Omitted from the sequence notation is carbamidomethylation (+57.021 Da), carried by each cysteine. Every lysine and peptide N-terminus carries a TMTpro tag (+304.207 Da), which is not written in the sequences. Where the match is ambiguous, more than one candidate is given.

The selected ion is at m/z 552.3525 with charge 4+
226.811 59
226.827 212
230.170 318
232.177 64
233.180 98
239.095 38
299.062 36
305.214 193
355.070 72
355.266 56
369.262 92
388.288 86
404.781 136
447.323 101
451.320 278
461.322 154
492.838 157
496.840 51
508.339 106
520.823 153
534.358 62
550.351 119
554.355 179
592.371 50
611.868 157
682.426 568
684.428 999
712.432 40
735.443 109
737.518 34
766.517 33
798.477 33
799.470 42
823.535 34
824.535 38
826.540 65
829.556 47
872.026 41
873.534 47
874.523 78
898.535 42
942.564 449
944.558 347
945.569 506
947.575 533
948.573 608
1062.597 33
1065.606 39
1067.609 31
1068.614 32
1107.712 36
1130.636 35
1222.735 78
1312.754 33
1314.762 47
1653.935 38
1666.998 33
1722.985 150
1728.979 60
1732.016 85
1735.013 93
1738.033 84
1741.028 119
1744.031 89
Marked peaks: y1 at 451.320, y3^2 at 492.838, y4^2 at 550.351, y8^2 at 735.443, b1 at 737.518, b1^2 at 369.262, b2^2 at 404.781, b3^2 at 461.322, b4^2 at 496.840, b5^2 at 554.355, b6 at 1222.735, b6^2 at 611.868, intact tag at 305.214
Rank 1: KAIADDTKK
Certainty: 99%
Modified residues: only the fixed ones
Elemental formula: C74[13C]28H176N16[15N]8O27
Precursor error: -1.4 ppm
Matched intensity: 20%
Bonds covered: 7 of 8
Organism: Bdellovibrio bacteriovorus
Precursor neutral mass: 2205.381 Da

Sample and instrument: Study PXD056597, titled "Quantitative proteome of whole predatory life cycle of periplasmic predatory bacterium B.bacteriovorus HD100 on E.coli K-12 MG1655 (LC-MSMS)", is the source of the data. Taxon: Bdellovibrio bacteriovorus HD100. The sample: strain: HD100 and K-12 MG1655; material: cell pellet; genotype: wild type; medium: Ca/HEPES buffer. Proteolytic enzyme: trypsin. Data were collected on Orbitrap Fusion Lumos.